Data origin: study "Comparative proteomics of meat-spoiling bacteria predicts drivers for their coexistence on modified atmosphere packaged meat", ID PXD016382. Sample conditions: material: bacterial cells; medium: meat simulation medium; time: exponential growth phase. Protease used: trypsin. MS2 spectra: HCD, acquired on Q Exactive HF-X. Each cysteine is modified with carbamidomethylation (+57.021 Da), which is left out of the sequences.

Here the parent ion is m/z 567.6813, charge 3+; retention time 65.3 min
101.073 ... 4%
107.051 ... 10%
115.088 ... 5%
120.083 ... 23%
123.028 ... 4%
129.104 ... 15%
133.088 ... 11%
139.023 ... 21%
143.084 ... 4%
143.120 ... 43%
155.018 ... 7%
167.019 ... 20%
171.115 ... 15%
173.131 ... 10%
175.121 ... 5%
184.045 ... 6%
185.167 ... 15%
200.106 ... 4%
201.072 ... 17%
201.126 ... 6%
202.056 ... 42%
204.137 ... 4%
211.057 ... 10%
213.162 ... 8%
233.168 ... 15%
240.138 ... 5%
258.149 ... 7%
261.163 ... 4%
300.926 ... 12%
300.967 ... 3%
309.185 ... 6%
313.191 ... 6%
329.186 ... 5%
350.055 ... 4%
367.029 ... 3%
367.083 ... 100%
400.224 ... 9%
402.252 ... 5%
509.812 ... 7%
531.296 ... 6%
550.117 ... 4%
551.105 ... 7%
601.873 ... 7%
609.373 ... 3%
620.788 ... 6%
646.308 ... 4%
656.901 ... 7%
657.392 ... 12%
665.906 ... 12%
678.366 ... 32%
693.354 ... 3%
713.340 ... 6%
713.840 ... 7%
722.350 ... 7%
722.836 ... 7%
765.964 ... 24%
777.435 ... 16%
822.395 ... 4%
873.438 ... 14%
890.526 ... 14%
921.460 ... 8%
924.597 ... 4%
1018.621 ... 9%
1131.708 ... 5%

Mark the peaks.
101.073 [imm Q]; 120.083 [imm F]; 143.120 [a2]; 171.115 [b2]; 175.121 [y1]; 240.138 [b3-H2O]; 258.149 [b3]; 313.191 [int. LQA]; 329.186 [int. SLQ]; 400.224 [int. SLQA]; 402.252 [y3]; 509.812 [y8++]; 531.296 [y4]; 601.873 [y10++]; 656.901 [y11-H2O++]; 657.392 [y11-NH3++]; 665.906 [y11++]; 678.366 [y5]; 765.964 [y13++]; 777.435 [y6]; 890.526 [y7]; 924.597 [b9]; 1018.621 [y8]; 1131.708 [y9]

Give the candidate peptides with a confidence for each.
GLSLQAIKLVFENLR [99%]

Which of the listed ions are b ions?
b2, b3 and b9.

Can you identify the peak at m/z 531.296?
The m/z 531.296 peak is y4, meaning the last 4 residues (ENLR), charge 1+.